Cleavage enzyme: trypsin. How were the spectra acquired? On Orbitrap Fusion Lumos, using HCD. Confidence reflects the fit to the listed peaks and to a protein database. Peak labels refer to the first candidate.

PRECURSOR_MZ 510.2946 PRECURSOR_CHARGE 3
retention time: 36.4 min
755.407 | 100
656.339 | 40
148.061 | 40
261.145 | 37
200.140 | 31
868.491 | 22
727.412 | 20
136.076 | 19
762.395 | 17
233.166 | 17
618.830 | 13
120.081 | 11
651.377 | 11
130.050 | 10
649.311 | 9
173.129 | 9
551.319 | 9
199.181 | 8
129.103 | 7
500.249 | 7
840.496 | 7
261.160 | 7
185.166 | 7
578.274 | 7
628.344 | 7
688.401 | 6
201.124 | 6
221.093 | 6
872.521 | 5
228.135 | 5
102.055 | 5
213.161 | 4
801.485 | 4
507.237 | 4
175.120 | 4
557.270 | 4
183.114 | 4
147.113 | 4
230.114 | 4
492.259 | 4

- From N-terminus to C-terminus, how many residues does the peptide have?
  Its length is 14 residues.

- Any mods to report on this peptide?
  No modification to report.

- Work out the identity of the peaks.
  y1-H2O 129.103; y1 147.113; a2 200.140; b2 228.135; y2 261.160; y10 2+ 551.319; y12 2+ 651.377; y6 688.401; y7 801.485; y8 872.521

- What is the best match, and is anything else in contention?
  NITVTQAIADKINK, 99%

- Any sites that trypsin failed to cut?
  The sequence shows 1: after K11.

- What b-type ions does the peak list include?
  b2.

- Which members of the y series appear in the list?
  y1, y2, y6, y7, y8, y10 and y12.